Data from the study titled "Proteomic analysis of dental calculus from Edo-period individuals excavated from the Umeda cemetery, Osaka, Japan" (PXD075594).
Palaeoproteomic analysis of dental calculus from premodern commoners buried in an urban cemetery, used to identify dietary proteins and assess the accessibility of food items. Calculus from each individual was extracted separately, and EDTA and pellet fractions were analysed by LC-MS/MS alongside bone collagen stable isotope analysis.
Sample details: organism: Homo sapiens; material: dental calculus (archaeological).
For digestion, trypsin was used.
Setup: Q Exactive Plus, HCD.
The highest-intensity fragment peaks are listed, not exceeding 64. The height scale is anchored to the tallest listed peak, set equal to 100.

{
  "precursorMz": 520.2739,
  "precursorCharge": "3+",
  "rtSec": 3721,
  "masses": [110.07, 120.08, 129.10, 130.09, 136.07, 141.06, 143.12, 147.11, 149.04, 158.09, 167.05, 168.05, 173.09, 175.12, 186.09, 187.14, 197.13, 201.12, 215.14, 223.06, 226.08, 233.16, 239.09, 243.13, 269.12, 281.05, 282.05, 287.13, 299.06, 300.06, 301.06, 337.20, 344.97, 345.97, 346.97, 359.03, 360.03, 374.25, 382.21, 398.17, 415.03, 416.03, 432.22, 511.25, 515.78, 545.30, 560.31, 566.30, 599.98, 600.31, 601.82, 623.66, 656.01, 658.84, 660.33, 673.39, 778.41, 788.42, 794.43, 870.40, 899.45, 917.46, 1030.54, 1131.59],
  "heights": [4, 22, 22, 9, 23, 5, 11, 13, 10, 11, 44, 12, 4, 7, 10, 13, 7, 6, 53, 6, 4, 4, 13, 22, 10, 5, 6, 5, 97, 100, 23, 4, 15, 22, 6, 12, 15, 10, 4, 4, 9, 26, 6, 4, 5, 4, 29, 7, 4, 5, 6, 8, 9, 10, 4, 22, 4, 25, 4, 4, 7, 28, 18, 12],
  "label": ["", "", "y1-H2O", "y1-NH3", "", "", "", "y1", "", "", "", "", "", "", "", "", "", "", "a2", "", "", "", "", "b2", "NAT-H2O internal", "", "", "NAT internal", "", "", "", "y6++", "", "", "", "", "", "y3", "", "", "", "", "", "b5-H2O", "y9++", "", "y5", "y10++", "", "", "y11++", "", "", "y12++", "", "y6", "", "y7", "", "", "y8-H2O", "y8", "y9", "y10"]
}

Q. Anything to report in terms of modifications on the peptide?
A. Yes. To be listed: deamidation on Q11.

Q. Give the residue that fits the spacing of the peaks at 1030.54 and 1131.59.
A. The difference is 101.05, which corresponds to threonine (T), residue mass 101.05.

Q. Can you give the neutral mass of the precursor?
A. That works out to 1557.800 Da: (m/z − 1.00728) × 3.

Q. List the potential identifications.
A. LENATLEDLGQ(+0.98)ARK (confidence 0.98)

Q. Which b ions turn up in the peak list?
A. b2.